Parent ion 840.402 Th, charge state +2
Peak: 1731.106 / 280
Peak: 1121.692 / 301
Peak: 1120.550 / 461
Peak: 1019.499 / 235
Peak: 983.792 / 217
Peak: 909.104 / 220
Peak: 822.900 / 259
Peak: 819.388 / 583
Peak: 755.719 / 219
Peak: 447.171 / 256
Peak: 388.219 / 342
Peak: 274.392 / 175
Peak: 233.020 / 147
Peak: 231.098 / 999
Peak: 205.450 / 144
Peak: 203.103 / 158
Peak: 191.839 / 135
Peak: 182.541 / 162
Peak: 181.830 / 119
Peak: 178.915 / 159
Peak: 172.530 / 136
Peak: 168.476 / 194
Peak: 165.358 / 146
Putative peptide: TETDITTVEQSSPSGK
Reliability: probable
Modified residues: none
Elemental formula: C68H114N18O31
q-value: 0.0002
Protein: Biorientation of chromosomes in cell division protein 1-like 1 (Bod1l, E9Q6J5)
Residues: 2830-2845
Precursor neutral mass: 1678.789 Da
Residues whose order the peaks leave open: T1-E2, T3-D4, T7-V8, E9-S12, P13-K16
Ion assignments:
ion	m/z
a2	203.103
b2	231.098
y4	388.219
b4	447.171
y8	819.388
y10	1019.499
y11	1120.550

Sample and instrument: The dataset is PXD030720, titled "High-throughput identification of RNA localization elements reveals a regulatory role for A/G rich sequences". Taxon: Mus musculus. The sample: material: RNA pull-down eluate from differentiated neuronal cell lysate; extract: desthiobiotinylated RNA affinity purification. The digestion used trypsin. The instrument was Q Exactive HF. The peak lists were processed by MaxQuant, which moves fragments of known charge to their 1+ m/z.